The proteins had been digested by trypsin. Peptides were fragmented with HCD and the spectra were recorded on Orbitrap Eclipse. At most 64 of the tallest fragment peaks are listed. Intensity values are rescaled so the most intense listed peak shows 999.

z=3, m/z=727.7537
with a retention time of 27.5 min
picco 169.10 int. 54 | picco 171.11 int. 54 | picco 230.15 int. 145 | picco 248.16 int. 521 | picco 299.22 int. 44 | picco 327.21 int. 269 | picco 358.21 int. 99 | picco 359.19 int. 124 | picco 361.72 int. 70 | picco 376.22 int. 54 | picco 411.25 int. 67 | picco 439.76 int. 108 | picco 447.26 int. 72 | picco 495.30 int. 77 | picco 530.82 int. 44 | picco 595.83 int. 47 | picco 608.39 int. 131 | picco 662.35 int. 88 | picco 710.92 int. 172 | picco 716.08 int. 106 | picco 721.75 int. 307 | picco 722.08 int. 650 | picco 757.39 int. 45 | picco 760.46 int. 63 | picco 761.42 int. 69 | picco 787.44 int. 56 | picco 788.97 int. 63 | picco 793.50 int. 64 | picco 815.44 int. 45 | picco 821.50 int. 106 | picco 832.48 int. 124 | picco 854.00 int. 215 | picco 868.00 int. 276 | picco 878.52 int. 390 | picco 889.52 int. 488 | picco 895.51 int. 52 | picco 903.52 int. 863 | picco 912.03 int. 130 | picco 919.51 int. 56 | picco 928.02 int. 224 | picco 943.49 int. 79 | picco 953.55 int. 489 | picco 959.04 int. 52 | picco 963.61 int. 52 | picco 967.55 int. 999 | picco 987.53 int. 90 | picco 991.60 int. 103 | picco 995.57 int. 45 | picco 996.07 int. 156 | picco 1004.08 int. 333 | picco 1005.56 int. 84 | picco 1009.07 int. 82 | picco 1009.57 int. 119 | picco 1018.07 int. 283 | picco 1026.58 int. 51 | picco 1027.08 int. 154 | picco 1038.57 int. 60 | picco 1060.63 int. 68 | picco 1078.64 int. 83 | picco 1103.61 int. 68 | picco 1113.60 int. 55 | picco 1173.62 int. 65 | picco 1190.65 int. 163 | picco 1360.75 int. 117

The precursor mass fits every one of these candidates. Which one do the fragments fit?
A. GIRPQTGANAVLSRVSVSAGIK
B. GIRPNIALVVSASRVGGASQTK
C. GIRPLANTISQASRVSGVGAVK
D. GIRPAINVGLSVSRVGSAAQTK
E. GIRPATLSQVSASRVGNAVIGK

The answer is D.

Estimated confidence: 99%
Fragment annotation:
- 967.55: b20++
- 903.52: b19++
- 722.08: p-NH3+++
- 248.16: y2
- 878.52: b9
- 721.75: p-H2O+++
- 1018.07: b21++
- 868.00: b18++
- 327.21: b3
- 928.02: y19++
- 710.92: b14++
- 1190.65: y12
- 230.15: y2-H2O
- 608.39: b6
- 359.19: y3-NH3
- 832.48: b17++
- 1009.57: b21-NH3++
- 1360.75: y14
- 439.76: b9++
- 821.50: b8
- 991.60: b10
- 358.21: y3-H2O
- 987.53: y10-NH3
- 662.35: y7
- 1078.64: b11
- 1009.07: b21-H2O++
- 495.30: b5
- 447.26: y4
- 361.72: b7++
- 761.42: y8
- 1103.61: y11
- 1060.63: b11-H2O
- 411.25: b8++
- 1173.62: y12-NH3
- 793.50: a8
- 760.46: b15++
- 788.97: b16++
- 919.51: y19-NH3++
- 787.44: y16++
- 376.22: y3
- 171.11: b2
- 169.10: int. PA
- 959.04: b20-NH3++
- 963.61: a10
- 595.83: y12++
- 299.22: a3
- 530.82: b11-H2O++